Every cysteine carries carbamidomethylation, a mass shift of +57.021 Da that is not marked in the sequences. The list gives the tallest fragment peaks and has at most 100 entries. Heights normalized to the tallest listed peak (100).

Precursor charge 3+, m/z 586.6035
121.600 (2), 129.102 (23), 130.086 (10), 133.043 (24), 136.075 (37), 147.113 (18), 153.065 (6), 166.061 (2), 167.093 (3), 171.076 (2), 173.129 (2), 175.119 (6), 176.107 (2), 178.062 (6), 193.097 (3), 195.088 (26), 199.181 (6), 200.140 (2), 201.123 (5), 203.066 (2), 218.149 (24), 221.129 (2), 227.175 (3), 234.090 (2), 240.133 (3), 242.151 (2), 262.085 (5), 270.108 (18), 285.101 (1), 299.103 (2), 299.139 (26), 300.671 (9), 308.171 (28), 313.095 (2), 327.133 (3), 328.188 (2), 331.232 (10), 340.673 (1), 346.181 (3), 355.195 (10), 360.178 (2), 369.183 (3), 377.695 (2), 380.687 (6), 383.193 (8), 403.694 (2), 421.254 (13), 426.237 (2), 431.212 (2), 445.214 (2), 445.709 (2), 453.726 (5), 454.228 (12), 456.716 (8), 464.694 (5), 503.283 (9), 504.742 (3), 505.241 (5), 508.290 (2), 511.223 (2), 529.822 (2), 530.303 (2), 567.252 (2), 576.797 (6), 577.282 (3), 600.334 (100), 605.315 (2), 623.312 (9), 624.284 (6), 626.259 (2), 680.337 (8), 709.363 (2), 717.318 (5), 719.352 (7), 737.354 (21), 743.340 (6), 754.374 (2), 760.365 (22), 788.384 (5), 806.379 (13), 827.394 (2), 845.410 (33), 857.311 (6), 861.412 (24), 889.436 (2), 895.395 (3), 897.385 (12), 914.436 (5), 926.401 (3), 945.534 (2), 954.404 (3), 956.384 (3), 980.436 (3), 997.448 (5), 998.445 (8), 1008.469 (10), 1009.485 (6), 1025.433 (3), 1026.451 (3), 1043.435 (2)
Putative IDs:
1) GHIISDGGCTCPGDIAK 0.99
Modifications: only the fixed ones
Monoisotopic mass: 1756.7873 Da
Precursor error: +0.8 ppm
Backbone bonds with an ion: 14 of 16
Protein match: GMP reductase (100119268, A0A7M7LJ88)
Protein's organism: Nasonia vitripennis
Labelled peaks:
y1-H2O: 129.102
y1-NH3: 130.086
immonium C(cam): 133.043
y1: 147.113
a2: 167.093
b2: 195.088
II-CO internal: 199.181
y2-H2O: 200.140
y2-NH3: 201.123
SD internal: 203.066
y2: 218.149
II internal: 227.175
CT-CO internal: 234.090
CT internal: 262.085
PGD internal: 270.108
y6^2: 300.671
b3: 308.171
y3: 331.232
b7^2: 340.673
b8-H2O^2: 360.178
b8^2: 369.183
y7^2: 380.687
PGDI internal: 383.193
b4: 421.254
y8^2: 431.212
PGDIA internal: 454.228
y5: 503.283
b5: 508.290
y9^2: 511.223
y6: 600.334
b6: 623.312
b7: 680.337
a8: 709.363
b8-H2O: 719.352
b8: 737.354
y7-NH3: 743.340
y7: 760.365
y8: 861.412
b9: 897.385
b10-H2O: 980.436
b10: 998.445

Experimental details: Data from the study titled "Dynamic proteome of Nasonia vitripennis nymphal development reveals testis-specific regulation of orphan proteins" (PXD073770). Sampled organism(s): Nasonia vitripennis. Digestion enzyme: trypsin. Mass spectrometer: Q Exactive HF.